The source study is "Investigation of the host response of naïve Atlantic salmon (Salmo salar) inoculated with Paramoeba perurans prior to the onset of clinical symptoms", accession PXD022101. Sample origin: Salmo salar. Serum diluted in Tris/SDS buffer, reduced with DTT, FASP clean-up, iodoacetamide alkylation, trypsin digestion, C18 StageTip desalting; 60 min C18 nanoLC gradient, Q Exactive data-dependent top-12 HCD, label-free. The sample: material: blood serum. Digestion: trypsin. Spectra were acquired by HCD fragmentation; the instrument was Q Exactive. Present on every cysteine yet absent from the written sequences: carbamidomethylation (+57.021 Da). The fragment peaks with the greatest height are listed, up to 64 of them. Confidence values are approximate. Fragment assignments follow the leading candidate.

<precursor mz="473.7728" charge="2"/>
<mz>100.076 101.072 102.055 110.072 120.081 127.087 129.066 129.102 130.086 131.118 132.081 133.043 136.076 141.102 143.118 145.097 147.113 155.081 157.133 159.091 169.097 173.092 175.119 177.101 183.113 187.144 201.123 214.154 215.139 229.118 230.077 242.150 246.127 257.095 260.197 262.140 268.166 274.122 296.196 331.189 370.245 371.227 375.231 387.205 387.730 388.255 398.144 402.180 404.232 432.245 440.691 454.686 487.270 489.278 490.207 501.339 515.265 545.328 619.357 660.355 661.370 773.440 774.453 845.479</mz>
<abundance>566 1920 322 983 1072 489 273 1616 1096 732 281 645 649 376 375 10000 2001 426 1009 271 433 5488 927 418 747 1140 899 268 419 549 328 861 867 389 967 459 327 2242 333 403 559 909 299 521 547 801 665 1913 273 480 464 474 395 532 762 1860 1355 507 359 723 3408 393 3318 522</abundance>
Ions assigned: 147.113 y1, 260.197 y2, 388.255 y3, 501.339 y4, 661.370 y5, 331.189 y5++, 774.453 y6, 387.730 y6++, 173.092 b2, 129.102 y1-H2O, 130.086 y1-NH3, 370.245 y3-H2O, 371.227 y3-NH3, 155.081 b2-H2O, 268.166 b3-H2O, 145.097 a2, 214.154 int LQ-CO, 242.150 int LQ, 246.127 int LC-CO, 274.122 int LC, 387.205 int LCL, 402.180 int CLQ, 515.265 int LCLQ, 101.072 Q immonium, 133.043 C(cam) immonium
Leading candidate: TALCLQIK (prob. 0.99)
Error: -0.7 ppm | Matched intensity: 68% | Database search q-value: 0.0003 | Protein match: Hepatocyte growth factor-like protein isoform X1 (LOC106566001, A0A1S3LE48) | Residues: 354-361 | Observed mass: 945.531 Da